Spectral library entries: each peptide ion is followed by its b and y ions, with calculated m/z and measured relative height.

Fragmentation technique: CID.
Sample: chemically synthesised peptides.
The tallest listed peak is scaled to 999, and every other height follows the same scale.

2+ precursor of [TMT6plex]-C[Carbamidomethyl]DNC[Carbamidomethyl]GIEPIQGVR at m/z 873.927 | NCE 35
mz=331.209; y=40; ion=y3
mz=390.201; y=110; ion=b1
mz=459.267; y=60; ion=y4
mz=505.228; y=569; ion=b2
mz=572.352; y=10; ion=y5
mz=619.271; y=100; ion=b3
mz=669.404; y=999; ion=y6
mz=779.301; y=100; ion=b4
mz=798.447; y=200; ion=y7
mz=836.323; y=140; ion=b5
mz=911.531; y=40; ion=y8
mz=949.407; y=300; ion=b6
mz=968.552; y=170; ion=y9
mz=1078.449; y=959; ion=b7
mz=1128.583; y=120; ion=y10
mz=1175.502; y=30; ion=b8
mz=1242.626; y=649; ion=y11
mz=1288.586; y=130; ion=b9
mz=1357.653; y=130; ion=y12
mz=1416.645; y=80; ion=b10
mz=1473.666; y=40; ion=b11
mz=1572.735; y=130; ion=b12

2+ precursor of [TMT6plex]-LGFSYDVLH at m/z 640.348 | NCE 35
mz=269.161; y=110; ion=y2
mz=343.254; y=30; ion=b1
mz=368.229; y=70; ion=y3
mz=400.276; y=10; ion=b2
mz=483.256; y=20; ion=y4
mz=547.344; y=80; ion=b3
mz=634.376; y=30; ion=b4
mz=733.352; y=20; ion=y6
mz=797.440; y=40; ion=b5
mz=880.420; y=30; ion=y7
mz=912.466; y=539; ion=b6
mz=937.441; y=30; ion=y8
mz=1011.535; y=549; ion=b7
mz=1124.619; y=999; ion=b8

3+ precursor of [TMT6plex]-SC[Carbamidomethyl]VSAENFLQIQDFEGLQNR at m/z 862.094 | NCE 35
mz=289.162; y=118; ion=y2
mz=317.202; y=59; ion=b1
mz=358.688; y=59; ion=y6 2+
mz=417.220; y=353; ion=y3
mz=477.233; y=88; ion=b2
mz=530.305; y=235; ion=y4
mz=553.765; y=88; ion=y9 2+
mz=576.301; y=323; ion=b3
mz=587.326; y=999; ion=y5
mz=610.307; y=206; ion=y10 2+
mz=663.333; y=176; ion=b4
mz=674.336; y=235; ion=y11 2+
mz=716.369; y=558; ion=y6
mz=730.878; y=264; ion=y12 2+
mz=734.370; y=264; ion=b5
mz=804.412; y=353; ion=y13 2+
mz=863.413; y=59; ion=b6
mz=925.955; y=176; ion=y15 2+
mz=961.474; y=147; ion=y16 2+
mz=977.456; y=382; ion=b7
mz=978.464; y=529; ion=y8
mz=1004.990; y=264; ion=y17 2+
mz=1054.524; y=118; ion=y18 2+
mz=1106.522; y=558; ion=y9
mz=1124.524; y=353; ion=b8
mz=1134.539; y=118; ion=y19 2+
mz=1219.607; y=206; ion=y10
mz=1237.608; y=323; ion=b9
mz=1347.665; y=147; ion=y11
mz=1365.667; y=264; ion=b10
mz=1478.751; y=206; ion=b11
mz=1606.810; y=59; ion=b12
mz=1607.818; y=29; ion=y13

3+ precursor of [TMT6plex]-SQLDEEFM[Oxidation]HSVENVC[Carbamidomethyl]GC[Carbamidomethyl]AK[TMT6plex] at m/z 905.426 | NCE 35
mz=376.276; y=263; ion=y1
mz=445.261; y=26; ion=b2
mz=447.313; y=105; ion=y2
mz=558.345; y=53; ion=b3
mz=607.344; y=105; ion=y3
mz=633.313; y=26; ion=y9 2+
mz=664.365; y=421; ion=y4
mz=673.372; y=421; ion=b4
mz=676.829; y=26; ion=y10 2+
mz=681.813; y=210; ion=b9 2+
mz=725.330; y=421; ion=b10 2+
mz=745.358; y=210; ion=y11 2+
mz=774.864; y=184; ion=b11 2+
mz=802.414; y=210; ion=b5
mz=818.876; y=79; ion=y12 2+
mz=824.396; y=999; ion=y5
mz=839.385; y=526; ion=b12 2+
mz=892.410; y=53; ion=y13 2+
mz=923.464; y=289; ion=y6
mz=931.457; y=315; ion=b6
mz=945.941; y=736; ion=b14 2+
mz=956.931; y=26; ion=y14 2+
mz=1021.453; y=158; ion=y15 2+
mz=1025.956; y=105; ion=b15 2+
mz=1037.507; y=421; ion=y7
mz=1054.467; y=79; ion=b16 2+
mz=1078.525; y=237; ion=b7
mz=1134.482; y=79; ion=b17 2+
mz=1135.508; y=79; ion=y17 2+
mz=1166.550; y=421; ion=y8
mz=1170.001; y=79; ion=b18 2+
mz=1225.561; y=263; ion=b8
mz=1265.618; y=210; ion=y9
mz=1352.650; y=184; ion=y10
mz=1362.620; y=53; ion=b9
mz=1489.709; y=26; ion=y11

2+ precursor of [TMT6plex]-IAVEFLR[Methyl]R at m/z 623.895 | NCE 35
mz=175.119; y=50; ion=y1
mz=343.254; y=270; ion=b1
mz=345.236; y=20; ion=y2
mz=414.291; y=200; ion=b2
mz=417.253; y=10; ion=y6 2+
mz=452.772; y=30; ion=y7 2+
mz=458.320; y=30; ion=y3
mz=513.360; y=190; ion=b3
mz=536.839; y=559; ion=b7 2+
mz=605.388; y=310; ion=y4
mz=642.402; y=579; ion=b4
mz=734.431; y=70; ion=y5
mz=789.471; y=290; ion=b5
mz=833.499; y=80; ion=y6
mz=902.555; y=400; ion=b6
mz=904.536; y=180; ion=y7
mz=1072.672; y=999; ion=b7

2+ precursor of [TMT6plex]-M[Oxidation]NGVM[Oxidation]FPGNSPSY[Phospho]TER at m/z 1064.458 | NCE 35
mz=377.206; y=40; ion=b1
mz=405.209; y=40; ion=y3
mz=491.249; y=50; ion=b2
mz=548.270; y=40; ion=b3
mz=647.338; y=170; ion=b4
mz=648.239; y=70; ion=y4
mz=667.774; y=20; ion=y11 2+
mz=735.271; y=40; ion=y5
mz=794.374; y=190; ion=b5
mz=832.324; y=350; ion=y6
mz=876.358; y=30; ion=y15 2+
mz=919.356; y=280; ion=y7
mz=941.442; y=470; ion=b6
mz=1038.495; y=80; ion=b7
mz=1090.420; y=230; ion=y9
mz=1095.516; y=30; ion=b8
mz=1187.473; y=999; ion=y10
mz=1209.559; y=140; ion=b9
mz=1296.591; y=140; ion=b10
mz=1334.541; y=180; ion=y11
mz=1393.644; y=10; ion=b11
mz=1480.676; y=10; ion=b12
mz=1481.577; y=150; ion=y12
mz=1580.645; y=30; ion=y13
mz=1637.667; y=70; ion=y14
mz=1723.706; y=10; ion=b13
mz=1751.709; y=60; ion=y15
mz=1824.754; y=10; ion=b14
mz=1953.796; y=40; ion=b15

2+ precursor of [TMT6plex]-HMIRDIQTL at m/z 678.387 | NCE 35
mz=233.150; y=26; ion=y2
mz=367.229; y=184; ion=b1
mz=384.231; y=105; ion=b4 2+
mz=441.745; y=999; ion=b5 2+
mz=474.292; y=26; ion=y4
mz=495.276; y=26; ion=y8 2+
mz=498.270; y=315; ion=b2
mz=562.316; y=815; ion=b7 2+
mz=589.319; y=53; ion=y5
mz=611.354; y=158; ion=b3
mz=612.840; y=631; ion=b8 2+
mz=745.420; y=105; ion=y6
mz=767.455; y=26; ion=b4
mz=858.504; y=158; ion=y7
mz=882.482; y=210; ion=b5
mz=989.545; y=394; ion=y8
mz=995.566; y=79; ion=b6
mz=1123.624; y=105; ion=b7

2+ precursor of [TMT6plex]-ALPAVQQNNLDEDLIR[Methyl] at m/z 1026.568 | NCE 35
mz=301.207; y=190; ion=b1
mz=302.219; y=20; ion=y2
mz=414.291; y=619; ion=b2
mz=415.303; y=350; ion=y3
mz=511.344; y=30; ion=b3
mz=530.330; y=110; ion=y4
mz=582.381; y=240; ion=b4
mz=659.372; y=470; ion=y5
mz=681.450; y=370; ion=b5
mz=735.881; y=20; ion=y12 2+
mz=774.399; y=90; ion=y6
mz=809.508; y=220; ion=b6
mz=819.926; y=260; ion=y14 2+
mz=876.468; y=230; ion=y15 2+
mz=887.483; y=70; ion=y7
mz=937.567; y=150; ion=b7
mz=1001.526; y=90; ion=y8
mz=1051.610; y=60; ion=b8
mz=1115.569; y=160; ion=y9
mz=1165.653; y=60; ion=b9
mz=1243.628; y=100; ion=y10
mz=1278.737; y=70; ion=b10
mz=1371.686; y=240; ion=y11
mz=1393.764; y=320; ion=b11
mz=1470.755; y=110; ion=y12
mz=1522.806; y=50; ion=b12
mz=1541.792; y=50; ion=y13
mz=1637.833; y=240; ion=b13
mz=1638.845; y=999; ion=y14
mz=1750.917; y=20; ion=b14
mz=1751.929; y=100; ion=y15
mz=1864.001; y=70; ion=b15

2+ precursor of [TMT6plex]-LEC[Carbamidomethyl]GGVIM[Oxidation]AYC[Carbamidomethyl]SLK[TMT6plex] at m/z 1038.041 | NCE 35
mz=343.254; y=158; ion=b1
mz=376.276; y=585; ion=y1
mz=472.297; y=366; ion=b2
mz=489.360; y=207; ion=y2
mz=559.283; y=12; ion=y7 2+
mz=576.392; y=231; ion=y3
mz=615.825; y=24; ion=y8 2+
mz=632.328; y=231; ion=b3
mz=689.349; y=195; ion=b4
mz=736.422; y=439; ion=y4
mz=746.370; y=341; ion=b5
mz=845.439; y=828; ion=b6
mz=866.917; y=61; ion=y13 2+
mz=899.486; y=414; ion=y5
mz=958.523; y=999; ion=b7
mz=970.523; y=597; ion=y6
mz=1105.558; y=207; ion=b8
mz=1117.558; y=317; ion=y7
mz=1176.595; y=183; ion=b9
mz=1230.642; y=280; ion=y8
mz=1329.711; y=49; ion=y9
mz=1339.659; y=146; ion=b10
mz=1386.732; y=171; ion=y10
mz=1443.754; y=110; ion=y11
mz=1499.689; y=85; ion=b11
mz=1586.721; y=85; ion=b12
mz=1603.784; y=183; ion=y12
mz=1699.806; y=158; ion=b13
mz=1732.827; y=97; ion=y13

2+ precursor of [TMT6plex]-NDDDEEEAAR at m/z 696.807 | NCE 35
mz=288.143; y=20; ion=y5 2+
mz=317.193; y=280; ion=y3
mz=344.213; y=180; ion=b1
mz=446.236; y=490; ion=y4
mz=459.240; y=529; ion=b2
mz=467.691; y=20; ion=y8 2+
mz=525.205; y=10; ion=y9 2+
mz=574.267; y=999; ion=b3
mz=575.278; y=500; ion=y5
mz=689.294; y=749; ion=b4
mz=704.321; y=589; ion=y6
mz=818.337; y=480; ion=b5
mz=819.348; y=919; ion=y7
mz=934.375; y=639; ion=y8
mz=947.379; y=529; ion=b6
mz=1049.402; y=160; ion=y9
mz=1076.422; y=440; ion=b7
mz=1147.459; y=200; ion=b8
mz=1218.496; y=230; ion=b9